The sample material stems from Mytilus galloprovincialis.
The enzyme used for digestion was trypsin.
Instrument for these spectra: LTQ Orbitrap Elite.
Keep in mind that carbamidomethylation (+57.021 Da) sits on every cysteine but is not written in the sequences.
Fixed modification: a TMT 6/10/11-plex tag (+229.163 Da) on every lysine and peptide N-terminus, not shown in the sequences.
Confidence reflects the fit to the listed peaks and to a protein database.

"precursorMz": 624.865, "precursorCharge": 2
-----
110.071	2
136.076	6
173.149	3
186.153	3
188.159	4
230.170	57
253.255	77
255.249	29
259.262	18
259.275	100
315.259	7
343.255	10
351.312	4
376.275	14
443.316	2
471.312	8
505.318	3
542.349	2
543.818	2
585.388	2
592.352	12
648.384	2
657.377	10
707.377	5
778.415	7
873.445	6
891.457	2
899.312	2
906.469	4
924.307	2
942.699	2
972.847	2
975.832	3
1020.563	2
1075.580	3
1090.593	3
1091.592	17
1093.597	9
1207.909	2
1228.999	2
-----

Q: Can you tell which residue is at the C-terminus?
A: K (lysine).

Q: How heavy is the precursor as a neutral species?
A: The value is 1247.715 Da, the product of (m/z − 1.00728) and 2.

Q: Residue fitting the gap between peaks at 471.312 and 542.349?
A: The interval measures 71.037 and matches alanine (A), residue mass 71.037.

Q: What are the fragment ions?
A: 376.275 y1; 505.318 y2; 592.352 y3; 707.377 y4; 778.415 y5; 906.469 y6; 343.255 b1; 471.312 b2; 542.349 b3; 657.377 b4; 873.445 b6; 315.259 a1; 443.316 a2; 230.170 whole tag

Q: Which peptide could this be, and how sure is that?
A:
1. LQADSEK (confident)

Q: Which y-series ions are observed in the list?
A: y1, y2, y3, y4, y5 and y6.

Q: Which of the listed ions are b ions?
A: b1, b2, b3, b4 and b6.